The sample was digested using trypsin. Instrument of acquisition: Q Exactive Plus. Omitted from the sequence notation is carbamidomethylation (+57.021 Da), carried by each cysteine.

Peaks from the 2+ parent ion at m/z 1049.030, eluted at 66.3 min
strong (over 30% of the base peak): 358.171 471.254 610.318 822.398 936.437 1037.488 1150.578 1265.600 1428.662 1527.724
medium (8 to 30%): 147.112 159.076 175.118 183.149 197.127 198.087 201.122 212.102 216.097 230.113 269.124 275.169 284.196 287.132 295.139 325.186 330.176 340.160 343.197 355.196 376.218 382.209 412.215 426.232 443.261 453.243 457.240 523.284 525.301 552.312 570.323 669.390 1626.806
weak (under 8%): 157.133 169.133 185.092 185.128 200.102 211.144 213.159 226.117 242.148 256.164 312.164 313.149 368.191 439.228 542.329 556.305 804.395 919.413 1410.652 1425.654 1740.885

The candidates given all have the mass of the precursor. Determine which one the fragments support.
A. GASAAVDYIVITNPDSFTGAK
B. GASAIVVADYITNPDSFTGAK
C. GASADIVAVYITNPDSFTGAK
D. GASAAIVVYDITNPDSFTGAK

Answer: D (GASAAIVVYDITNPDSFTGAK).

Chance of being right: 0.99
Explained peaks:
147.112 y1 +K
275.169 y3 +GA
376.218 y4 +T
523.284 y5 +F
610.318 y6 +S
822.398 y8 +PD
936.437 y9 +N
1037.488 y10 +T
1150.578 y11 +I
1265.600 y12 +D
1428.662 y13 +Y
1527.724 y14 +V
1626.806 y15 +V
216.097 b3 +GAS
287.132 b4 +A
358.171 b5 +A
471.254 b6 +I
570.323 b7 +V
669.390 b8 +V
201.122 y2-NH3
804.395 y8-H2O
919.413 y9-NH3
1410.652 y13-H2O
198.087 b3-H2O
269.124 b4-H2O
340.160 b5-H2O
453.243 b6-H2O
552.312 b7-H2O
330.176 a5
443.261 a6
542.329 a7
157.133 int. AI-CO
159.076 int. AS
185.128 int. AI
212.102 int. NP
213.159 int. IV
230.113 int. ASA
256.164 int. AAI
284.196 int. AIV
295.139 int. TNP-H2O
313.149 int. TNP
343.197 int. SAAI
426.232 int. ITNP